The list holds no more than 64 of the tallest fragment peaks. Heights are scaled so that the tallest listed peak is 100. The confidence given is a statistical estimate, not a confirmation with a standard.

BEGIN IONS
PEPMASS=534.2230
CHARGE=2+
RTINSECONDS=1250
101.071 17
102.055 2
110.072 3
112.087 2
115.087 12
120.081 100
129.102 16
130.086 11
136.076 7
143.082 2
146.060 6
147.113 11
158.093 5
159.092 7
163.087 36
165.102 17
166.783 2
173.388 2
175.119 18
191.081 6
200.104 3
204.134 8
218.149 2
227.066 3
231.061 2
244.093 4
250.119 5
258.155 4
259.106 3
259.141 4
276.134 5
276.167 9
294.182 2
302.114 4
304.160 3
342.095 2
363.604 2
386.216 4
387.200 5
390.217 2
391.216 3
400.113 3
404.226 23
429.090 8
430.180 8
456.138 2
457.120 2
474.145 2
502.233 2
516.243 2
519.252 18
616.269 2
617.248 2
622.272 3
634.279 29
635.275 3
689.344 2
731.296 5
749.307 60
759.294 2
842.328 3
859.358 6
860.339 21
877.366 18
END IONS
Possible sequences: {"(+43.01)-FQDDDQTR": "very strong"}
Modifications: carbamylation on the N-terminus | Chemical formula: C42H62N14O19 | Calculated mass: 1066.4316 Da | Error: -0.1 ppm | Matched intensity: 70% | From protein: DnaJ homolog subfamily C member 11 (DNAJC11, Q9NVH1) | Taxon: Homo sapiens | Measured neutral mass: 1066.431 Da
Assigned peaks:
imm. F 120.081
y6 749.307
a1 163.087
y5 634.279
y3 404.226
y7-NH3 860.339
y4 519.252
y1 175.119
y7 877.366
imm. Q 101.071
y2 276.167
y7-H2O 2+ 430.180
y7-H2O 859.358
b1 191.081
y3-NH3 387.200
y1-NH3 158.093
y6-H2O 731.296
y2-H2O 258.155
internal QD 244.093
b2-NH3 302.114
y2-NH3 259.141
y3-H2O 386.216
internal DD 231.061
y5-H2O 616.269
imm. R-NH3 112.087
y5-NH3 617.248
internal QDDD 474.145

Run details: The sample under study is from Homo sapiens. Experimental condition: clinical group: histologically normal; time: adult; material: adrenal gland; extract: basic reversed-phase peptide fractionation; method: basic reversed-phase fractionation, LTQ Orbitrap Velos; fraction: 20. The enzyme used for digestion was trypsin. Fragmentation was carried out by HCD.